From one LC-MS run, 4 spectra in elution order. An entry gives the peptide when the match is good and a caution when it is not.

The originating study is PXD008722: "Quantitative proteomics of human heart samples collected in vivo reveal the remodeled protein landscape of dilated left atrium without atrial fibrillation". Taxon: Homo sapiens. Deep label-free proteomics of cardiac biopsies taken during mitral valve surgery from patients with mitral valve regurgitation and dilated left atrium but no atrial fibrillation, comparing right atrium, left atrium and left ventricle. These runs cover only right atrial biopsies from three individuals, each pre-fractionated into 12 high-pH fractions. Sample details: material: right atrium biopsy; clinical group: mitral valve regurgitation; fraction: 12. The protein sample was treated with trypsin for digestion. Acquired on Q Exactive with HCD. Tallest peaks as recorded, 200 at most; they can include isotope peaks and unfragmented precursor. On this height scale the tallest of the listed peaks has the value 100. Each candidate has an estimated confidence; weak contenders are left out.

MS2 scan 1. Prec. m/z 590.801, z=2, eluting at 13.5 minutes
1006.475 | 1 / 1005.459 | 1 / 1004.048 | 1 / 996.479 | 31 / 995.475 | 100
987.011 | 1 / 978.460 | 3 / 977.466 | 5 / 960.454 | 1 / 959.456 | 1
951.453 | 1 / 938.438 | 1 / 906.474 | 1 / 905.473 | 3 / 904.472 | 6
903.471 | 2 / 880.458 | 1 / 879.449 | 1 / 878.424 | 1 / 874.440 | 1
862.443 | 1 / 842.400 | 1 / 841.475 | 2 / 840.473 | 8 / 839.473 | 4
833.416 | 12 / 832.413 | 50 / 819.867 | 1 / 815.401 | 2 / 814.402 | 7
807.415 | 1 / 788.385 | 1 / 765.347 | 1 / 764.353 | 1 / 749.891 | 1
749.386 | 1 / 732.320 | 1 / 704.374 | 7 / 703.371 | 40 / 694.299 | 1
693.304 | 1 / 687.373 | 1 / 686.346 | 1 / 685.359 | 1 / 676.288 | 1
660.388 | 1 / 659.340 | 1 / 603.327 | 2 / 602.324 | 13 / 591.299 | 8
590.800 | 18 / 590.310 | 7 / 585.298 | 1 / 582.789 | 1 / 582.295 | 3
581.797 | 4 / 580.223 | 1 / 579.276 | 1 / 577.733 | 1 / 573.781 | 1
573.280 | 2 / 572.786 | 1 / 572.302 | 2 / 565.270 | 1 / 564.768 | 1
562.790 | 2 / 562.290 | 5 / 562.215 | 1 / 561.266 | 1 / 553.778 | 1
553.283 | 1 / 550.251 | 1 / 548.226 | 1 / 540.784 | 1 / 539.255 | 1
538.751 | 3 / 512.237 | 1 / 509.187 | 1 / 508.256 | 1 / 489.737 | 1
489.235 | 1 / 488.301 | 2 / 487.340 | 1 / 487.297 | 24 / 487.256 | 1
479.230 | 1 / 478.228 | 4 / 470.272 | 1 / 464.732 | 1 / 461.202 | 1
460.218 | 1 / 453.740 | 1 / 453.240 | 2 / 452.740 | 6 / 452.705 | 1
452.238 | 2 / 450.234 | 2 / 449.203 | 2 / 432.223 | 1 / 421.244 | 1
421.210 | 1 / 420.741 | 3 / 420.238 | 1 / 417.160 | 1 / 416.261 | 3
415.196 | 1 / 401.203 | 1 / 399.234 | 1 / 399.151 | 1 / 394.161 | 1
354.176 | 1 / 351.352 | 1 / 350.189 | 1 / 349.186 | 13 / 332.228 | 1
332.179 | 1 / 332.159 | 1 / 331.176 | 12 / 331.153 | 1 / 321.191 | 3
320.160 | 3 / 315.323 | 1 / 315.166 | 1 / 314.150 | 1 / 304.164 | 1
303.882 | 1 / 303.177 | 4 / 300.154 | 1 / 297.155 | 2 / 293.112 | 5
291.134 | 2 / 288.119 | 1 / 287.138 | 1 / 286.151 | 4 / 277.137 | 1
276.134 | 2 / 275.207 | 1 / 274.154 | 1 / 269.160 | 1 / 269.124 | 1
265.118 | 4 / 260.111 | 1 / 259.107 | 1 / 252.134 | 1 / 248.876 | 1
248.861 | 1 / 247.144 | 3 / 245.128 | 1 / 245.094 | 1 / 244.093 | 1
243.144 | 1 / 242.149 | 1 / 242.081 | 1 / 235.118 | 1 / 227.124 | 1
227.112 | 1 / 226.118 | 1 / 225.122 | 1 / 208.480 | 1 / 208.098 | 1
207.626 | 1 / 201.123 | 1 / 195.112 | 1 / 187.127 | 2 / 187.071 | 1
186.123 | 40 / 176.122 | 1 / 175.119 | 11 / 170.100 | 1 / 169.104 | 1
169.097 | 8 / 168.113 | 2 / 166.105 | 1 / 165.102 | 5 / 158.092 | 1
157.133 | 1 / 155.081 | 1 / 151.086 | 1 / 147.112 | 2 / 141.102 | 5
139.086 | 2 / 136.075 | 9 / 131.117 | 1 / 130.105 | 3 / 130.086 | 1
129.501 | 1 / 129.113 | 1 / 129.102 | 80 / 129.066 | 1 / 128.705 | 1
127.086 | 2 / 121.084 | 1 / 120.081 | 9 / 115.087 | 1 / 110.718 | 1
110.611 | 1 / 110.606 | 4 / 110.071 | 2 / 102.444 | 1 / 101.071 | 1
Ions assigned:
101.071,imm Q
129.113,imm R
136.075,imm Y
158.092,y1-NH3
175.119,y1
176.122,y1 13C
286.151,y2-NH3
303.177,y2
399.234,y3-NH3
416.261,y3
470.272,y4-NH3
487.297,y4
488.301,y4 13C
561.266,b5-H2O
579.276,b5
581.797,precursor-H2O++
582.295,precursor-H2O++ 13C
585.298,y5-NH3
590.800,precursor++
591.299,precursor++ 13C
602.324,y5
603.327,y5 13C
676.288,b6-H2O
694.299,b6
765.347,b7
878.424,b8
1006.475,b9
Assignment: SKYEADAIQR, 80%; alternatively KSYEADAIQR, 10%
The order of two neighbouring residues is in doubt.

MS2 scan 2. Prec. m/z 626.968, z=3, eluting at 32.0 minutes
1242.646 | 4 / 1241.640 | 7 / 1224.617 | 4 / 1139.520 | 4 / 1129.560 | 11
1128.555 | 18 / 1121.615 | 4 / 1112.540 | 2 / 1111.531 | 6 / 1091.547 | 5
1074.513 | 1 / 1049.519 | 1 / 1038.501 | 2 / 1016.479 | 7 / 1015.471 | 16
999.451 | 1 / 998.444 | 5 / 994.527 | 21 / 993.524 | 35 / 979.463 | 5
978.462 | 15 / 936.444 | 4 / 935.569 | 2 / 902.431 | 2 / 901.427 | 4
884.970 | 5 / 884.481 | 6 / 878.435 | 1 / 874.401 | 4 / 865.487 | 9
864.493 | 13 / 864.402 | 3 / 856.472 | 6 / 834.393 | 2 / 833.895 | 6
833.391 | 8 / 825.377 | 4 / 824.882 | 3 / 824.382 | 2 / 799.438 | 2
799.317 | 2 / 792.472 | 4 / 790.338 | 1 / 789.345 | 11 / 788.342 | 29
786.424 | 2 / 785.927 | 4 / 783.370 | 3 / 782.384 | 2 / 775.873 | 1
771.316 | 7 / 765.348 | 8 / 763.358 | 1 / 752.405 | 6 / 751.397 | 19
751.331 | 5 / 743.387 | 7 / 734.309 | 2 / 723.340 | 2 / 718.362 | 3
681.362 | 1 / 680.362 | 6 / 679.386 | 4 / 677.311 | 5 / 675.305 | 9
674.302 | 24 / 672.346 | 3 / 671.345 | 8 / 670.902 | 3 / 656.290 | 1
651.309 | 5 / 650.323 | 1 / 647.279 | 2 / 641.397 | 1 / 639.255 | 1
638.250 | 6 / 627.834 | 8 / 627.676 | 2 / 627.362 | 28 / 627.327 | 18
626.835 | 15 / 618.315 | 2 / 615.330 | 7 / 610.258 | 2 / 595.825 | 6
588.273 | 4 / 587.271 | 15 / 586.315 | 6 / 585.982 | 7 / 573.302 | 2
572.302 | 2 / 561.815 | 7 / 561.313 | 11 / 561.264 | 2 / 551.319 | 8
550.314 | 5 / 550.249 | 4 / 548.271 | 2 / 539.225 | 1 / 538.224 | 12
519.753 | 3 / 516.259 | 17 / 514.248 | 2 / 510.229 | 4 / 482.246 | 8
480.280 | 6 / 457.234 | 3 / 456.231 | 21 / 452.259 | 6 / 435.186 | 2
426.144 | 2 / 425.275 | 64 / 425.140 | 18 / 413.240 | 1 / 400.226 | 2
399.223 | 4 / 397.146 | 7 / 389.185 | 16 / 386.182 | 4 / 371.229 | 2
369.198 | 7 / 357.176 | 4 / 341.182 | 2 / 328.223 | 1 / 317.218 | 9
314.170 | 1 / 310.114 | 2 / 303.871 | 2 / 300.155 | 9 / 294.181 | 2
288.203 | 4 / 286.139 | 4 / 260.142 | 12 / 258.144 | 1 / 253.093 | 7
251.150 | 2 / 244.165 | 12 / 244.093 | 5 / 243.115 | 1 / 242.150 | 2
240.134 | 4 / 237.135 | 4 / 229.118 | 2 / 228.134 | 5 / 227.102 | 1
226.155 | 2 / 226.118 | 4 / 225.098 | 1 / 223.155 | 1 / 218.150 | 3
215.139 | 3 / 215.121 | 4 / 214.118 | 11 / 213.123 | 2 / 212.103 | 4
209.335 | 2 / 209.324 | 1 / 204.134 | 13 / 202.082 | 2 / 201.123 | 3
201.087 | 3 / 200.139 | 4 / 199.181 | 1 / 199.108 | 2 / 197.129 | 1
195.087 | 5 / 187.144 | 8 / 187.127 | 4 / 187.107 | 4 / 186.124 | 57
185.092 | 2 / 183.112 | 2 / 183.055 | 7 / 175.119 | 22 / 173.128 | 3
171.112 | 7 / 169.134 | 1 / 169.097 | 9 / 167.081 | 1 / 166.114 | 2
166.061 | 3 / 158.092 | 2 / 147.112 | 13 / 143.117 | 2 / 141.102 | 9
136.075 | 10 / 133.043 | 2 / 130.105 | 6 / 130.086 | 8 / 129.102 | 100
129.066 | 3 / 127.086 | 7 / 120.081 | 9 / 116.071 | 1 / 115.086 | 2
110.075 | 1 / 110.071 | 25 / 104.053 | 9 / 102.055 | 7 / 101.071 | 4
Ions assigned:
104.053,imm M
110.071,imm H
158.092,y1-NH3
175.119,y1
186.124,a2
187.127,a2 13C
214.118,b2
215.121,b2 13C
310.114,int DGH
369.198,y3
425.140,int DDGH
426.144,int DDGH 13C
456.231,y4
457.234,y4 13C
587.271,y5
588.273,y5 13C
610.258,a6
638.250,b6
639.255,b6 13C
656.290,y6-H2O
674.302,y6
675.305,y6 13C
718.362,y13++
723.340,a7
734.309,b7-NH3
751.331,b7
771.316,y7-NH3
775.873,y14++
788.342,y7
789.345,y7 13C
824.382,y15-H2O++
824.882,y15-NH3++
825.377,y15-NH3++ 13C
833.391,y15++
833.895,y15++ 13C
834.393,y15++ 13C2
901.427,y8
902.431,y8 13C
978.462,b9
979.463,b9 13C
998.444,y9-NH3
999.451,y9-NH3 13C
1015.471,y9
1016.479,y9 13C
1074.513,b10-NH3
1091.547,b10
1111.531,y10-NH3
1112.540,y10-NH3 13C
1128.555,y10
1129.560,y10 13C
1224.617,y11-NH3
1241.640,y11
1242.646,y11 13C
Assignment: NVDDGHIININSMSGHR, 99%
Intensity explained: 33% | Organism: Homo sapiens
Likely interfering peptide: VAEVLQVPPM[Oxidation]R, 2+, precursor 627.85. Ions: b2 171.112, b3 300.155, b4 399.223, y4 516.259, y5 615.330, y6 743.387, y7 856.472

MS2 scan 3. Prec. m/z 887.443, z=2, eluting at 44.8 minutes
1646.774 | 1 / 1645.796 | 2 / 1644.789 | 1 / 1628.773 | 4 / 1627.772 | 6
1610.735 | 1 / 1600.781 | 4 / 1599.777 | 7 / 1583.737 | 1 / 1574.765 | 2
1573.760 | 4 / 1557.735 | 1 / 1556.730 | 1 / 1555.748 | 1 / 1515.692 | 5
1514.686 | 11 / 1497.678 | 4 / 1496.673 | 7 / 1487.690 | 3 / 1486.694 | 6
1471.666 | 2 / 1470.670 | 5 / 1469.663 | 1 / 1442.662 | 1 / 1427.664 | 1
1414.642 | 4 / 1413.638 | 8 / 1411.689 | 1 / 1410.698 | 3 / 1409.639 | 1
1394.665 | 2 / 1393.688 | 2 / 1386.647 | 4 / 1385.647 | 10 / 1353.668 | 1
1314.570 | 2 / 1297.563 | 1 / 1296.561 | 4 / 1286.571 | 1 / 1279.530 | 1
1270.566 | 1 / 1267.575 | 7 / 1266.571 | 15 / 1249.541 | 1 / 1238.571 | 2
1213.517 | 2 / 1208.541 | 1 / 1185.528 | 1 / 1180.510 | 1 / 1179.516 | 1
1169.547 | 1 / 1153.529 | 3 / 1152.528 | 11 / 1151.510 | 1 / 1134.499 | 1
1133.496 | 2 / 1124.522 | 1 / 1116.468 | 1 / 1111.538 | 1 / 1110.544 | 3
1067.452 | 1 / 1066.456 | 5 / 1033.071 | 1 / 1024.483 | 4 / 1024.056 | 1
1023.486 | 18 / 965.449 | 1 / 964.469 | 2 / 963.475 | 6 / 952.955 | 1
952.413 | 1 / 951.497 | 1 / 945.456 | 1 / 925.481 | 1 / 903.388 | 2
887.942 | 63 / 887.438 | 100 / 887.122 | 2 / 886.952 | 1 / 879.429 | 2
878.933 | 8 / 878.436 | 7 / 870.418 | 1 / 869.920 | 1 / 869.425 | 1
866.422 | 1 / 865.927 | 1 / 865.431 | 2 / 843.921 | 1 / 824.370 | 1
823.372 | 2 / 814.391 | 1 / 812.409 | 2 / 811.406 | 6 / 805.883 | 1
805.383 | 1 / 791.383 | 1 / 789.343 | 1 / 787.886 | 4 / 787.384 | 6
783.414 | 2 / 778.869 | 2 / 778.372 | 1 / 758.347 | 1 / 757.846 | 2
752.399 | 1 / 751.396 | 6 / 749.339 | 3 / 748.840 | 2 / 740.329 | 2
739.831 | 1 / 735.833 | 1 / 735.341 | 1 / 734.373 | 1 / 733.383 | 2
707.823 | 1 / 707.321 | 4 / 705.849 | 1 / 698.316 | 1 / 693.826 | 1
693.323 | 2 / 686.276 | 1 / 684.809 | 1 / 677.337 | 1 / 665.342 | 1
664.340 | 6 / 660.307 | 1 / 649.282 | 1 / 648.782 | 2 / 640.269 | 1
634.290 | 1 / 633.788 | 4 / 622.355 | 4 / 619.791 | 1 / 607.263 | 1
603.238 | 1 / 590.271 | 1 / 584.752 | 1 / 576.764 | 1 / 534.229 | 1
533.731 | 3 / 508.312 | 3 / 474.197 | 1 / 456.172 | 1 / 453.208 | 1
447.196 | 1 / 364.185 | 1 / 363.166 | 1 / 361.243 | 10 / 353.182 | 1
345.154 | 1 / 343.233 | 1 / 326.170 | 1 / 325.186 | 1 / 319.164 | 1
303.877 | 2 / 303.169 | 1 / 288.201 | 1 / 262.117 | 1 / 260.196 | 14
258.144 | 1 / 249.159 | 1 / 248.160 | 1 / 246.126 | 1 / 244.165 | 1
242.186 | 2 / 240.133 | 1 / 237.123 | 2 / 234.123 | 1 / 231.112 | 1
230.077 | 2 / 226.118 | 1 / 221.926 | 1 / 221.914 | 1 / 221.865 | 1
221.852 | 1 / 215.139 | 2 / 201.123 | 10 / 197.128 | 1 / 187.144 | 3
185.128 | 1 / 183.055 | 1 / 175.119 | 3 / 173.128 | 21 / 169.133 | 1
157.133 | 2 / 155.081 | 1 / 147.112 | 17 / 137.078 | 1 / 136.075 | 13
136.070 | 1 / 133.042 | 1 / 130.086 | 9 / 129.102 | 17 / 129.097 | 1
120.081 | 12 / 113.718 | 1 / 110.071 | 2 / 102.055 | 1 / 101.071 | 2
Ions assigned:
102.055,imm E
120.081,imm F
129.102,y1-H2O
130.086,y1-NH3
136.075,imm Y
137.078,imm Y 13C
147.112,y1
173.128,a2
187.144,int TL-CO
197.128,int TL-H2O
201.123,b2
215.139,int TL
234.123,int NF-CO
242.186,y2-H2O
260.196,y2
262.117,int NF
343.233,y3-H2O
345.154,int NFT-H2O
361.243,y3
363.166,int NFT
364.185,b3
456.172,int PDEN
508.312,y4
576.764,b10++
603.238,int PDENF
622.355,y5
633.788,b11++
634.290,b11++ 13C
664.340,b6
665.342,b6 13C
677.337,y11++
698.316,b12-H2O++
705.849,y12++
707.321,b12++
707.823,b12++ 13C
733.383,y6-H2O
734.373,y6-NH3
748.840,b13-H2O++
749.339,b13-NH3++
751.396,y6
752.399,y6 13C
757.846,b13++
758.347,b13++ 13C
778.372,y13-H2O++
778.869,y13-NH3++
783.414,a7
787.384,y13++
787.886,y13++ 13C
805.383,b14-H2O++
805.883,b14-H2O++ 13C
811.406,b7
812.409,b7 13C
814.391,b14++
843.921,y14++
878.436,precursor-H2O++
878.933,precursor-NH3++
879.429,precursor-NH3++ 13C
887.438,precursor++
887.942,precursor++ 13C
945.456,y8-H2O
963.475,y8
1023.486,b9
1024.483,b9 13C
1110.544,y9
1111.538,y9 13C
1152.528,b10
1153.529,b10 13C
1238.571,a11
1249.541,b11-NH3
1266.571,b11
1267.575,b11 13C
1353.668,y11
1385.647,a12
1386.647,a12 13C
1410.698,y12
1413.638,b12
1414.642,b12 13C
1486.694,a13
1487.690,a13 13C
1496.673,b13-H2O
1497.678,b13-H2O 13C
1514.686,b13
1515.692,b13 13C
1555.748,y13-H2O
1556.730,y13-NH3
1557.735,y13-NH3 13C
1573.760,y13
1574.765,y13 13C
1599.777,a14
1600.781,a14 13C
1610.735,b14-NH3
1627.772,b14
1628.773,b14 13C
Assignment: SIYGSRFPDENFTLK, 99%
Intensity explained: 82% | Organism: Homo sapiens

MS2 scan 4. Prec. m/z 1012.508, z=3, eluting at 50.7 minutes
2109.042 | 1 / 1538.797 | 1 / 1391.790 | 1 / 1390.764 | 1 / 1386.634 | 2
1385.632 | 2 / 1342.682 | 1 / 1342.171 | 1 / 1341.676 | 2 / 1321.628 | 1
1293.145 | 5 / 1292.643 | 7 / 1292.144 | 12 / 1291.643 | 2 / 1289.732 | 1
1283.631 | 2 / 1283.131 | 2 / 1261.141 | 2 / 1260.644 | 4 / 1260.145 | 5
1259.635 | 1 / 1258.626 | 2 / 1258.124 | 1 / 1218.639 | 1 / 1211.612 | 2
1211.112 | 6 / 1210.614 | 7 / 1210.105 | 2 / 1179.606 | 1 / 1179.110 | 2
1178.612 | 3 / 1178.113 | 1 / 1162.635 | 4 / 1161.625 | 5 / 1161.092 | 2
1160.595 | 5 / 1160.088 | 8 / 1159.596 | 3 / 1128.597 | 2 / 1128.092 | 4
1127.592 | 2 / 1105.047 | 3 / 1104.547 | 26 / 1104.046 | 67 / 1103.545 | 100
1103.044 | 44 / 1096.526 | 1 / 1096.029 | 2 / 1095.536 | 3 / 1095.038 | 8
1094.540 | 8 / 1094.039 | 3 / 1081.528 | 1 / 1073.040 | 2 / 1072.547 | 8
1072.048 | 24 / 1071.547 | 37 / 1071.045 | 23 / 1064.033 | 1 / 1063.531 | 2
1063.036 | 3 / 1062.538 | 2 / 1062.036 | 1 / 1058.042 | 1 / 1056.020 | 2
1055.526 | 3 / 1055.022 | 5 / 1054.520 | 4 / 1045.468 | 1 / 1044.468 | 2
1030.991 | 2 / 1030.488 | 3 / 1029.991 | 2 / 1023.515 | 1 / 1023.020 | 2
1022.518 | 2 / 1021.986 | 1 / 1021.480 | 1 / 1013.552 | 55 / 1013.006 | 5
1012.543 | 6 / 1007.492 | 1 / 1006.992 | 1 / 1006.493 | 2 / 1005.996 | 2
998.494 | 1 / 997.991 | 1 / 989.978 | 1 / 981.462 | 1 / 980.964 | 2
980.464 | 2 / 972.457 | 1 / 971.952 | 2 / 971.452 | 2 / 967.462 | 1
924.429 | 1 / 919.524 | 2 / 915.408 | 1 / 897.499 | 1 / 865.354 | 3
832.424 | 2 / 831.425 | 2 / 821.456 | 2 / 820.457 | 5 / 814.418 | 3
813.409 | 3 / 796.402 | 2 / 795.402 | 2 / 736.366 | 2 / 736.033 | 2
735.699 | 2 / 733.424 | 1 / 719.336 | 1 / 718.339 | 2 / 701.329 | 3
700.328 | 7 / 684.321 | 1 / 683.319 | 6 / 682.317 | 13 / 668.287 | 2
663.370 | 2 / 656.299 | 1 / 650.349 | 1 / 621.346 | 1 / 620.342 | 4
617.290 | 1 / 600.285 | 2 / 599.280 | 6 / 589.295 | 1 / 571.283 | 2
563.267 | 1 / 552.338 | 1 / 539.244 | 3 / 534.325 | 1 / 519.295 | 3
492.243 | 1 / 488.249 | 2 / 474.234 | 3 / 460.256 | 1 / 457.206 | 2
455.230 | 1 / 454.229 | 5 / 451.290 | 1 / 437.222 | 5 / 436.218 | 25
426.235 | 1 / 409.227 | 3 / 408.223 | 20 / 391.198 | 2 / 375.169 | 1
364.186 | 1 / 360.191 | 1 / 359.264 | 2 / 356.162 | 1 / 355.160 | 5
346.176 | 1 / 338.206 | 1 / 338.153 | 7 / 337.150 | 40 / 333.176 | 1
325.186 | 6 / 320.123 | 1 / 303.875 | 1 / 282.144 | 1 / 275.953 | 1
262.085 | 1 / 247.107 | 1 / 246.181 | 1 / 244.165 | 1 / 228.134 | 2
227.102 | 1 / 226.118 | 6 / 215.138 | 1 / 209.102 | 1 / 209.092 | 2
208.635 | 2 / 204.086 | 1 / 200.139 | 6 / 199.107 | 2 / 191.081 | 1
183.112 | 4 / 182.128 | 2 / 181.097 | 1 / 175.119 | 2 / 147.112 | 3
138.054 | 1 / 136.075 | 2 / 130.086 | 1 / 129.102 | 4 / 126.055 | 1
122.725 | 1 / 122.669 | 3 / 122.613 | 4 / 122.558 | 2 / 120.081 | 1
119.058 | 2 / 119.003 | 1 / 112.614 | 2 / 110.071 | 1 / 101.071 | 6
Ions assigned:
101.071,imm Q
129.102,y1-H2O
130.086,y1-NH3
136.075,imm Y
147.112,y1
199.107,a2
209.092,b2-H2O
227.102,b2
246.181,y2
282.144,int PPS
325.186,int PQV
337.150,b3-H2O
338.153,b3-H2O 13C
346.176,int VYT-H2O
355.160,b3
356.162,b3 13C
359.264,y3
364.186,int VYT
375.169,int LTC[Carbamidomethyl]
391.198,int QVY
426.235,a4
436.218,b4-H2O
437.222,b4-H2O 13C
454.229,b4
455.230,b4 13C
474.234,int TC[Carbamidomethyl]LV
488.249,int PQVY
492.243,int QVYT
519.295,y4
539.244,int PPSQE
589.295,a5
599.280,b5-H2O
600.285,b5-H2O 13C
617.290,b5
620.342,y5
621.346,y5 13C
668.287,int PPSQEE
700.328,b6-H2O
701.329,b6-H2O 13C
718.339,b6
719.336,b6 13C
733.424,y6
813.409,b7-H2O
814.418,b7-H2O 13C
820.457,y7
821.456,y7 13C
831.425,b7
832.424,b7 13C
919.524,y8
1005.996,y17++
1006.493,y17++ 13C
1006.992,y17++ 13C2
1007.492,y17++ 13C3
1022.518,y18-CH4SO++
1023.020,y18-CH4SO++ 13C
1023.515,y18-CH4SO++ 13C2
1054.520,y18++
1055.022,y18++ 13C
1055.526,y18++ 13C2
1056.020,y18++ 13C3
1071.045,y19-CH4SO++
1071.547,y19-CH4SO++ 13C
1072.048,y19-CH4SO++ 13C2
1072.547,y19-CH4SO++ 13C3
1094.039,y19-H2O++
1094.540,b10-H2O
1095.536,b10-H2O 13C
1103.044,y19++
1103.545,y19++ 13C
1104.046,y19++ 13C2
1104.547,y19++ 13C3
1127.592,y20-CH4SO++
1128.092,y20-CH4SO++ 13C
1128.597,y20-CH4SO++ 13C2
1159.596,y20++
1160.088,y20++ 13C
1160.595,y20++ 13C2
1161.092,y20++ 13C3
1161.625,y10
1162.635,y10 13C
1178.113,y21-CH4SO++
1210.105,y21++
1259.635,y22-CH4SO++
1283.131,y22-NH3++
1283.631,y22-NH3++ 13C
1289.732,y11
1291.643,y22++
1390.764,y12
Assignment: EPQVYTLPPSQEEM[Oxidation]TKNQVSLTC[Carbamidomethyl]LVK, 99%
Intensity explained: 66% | Organism: Homo sapiens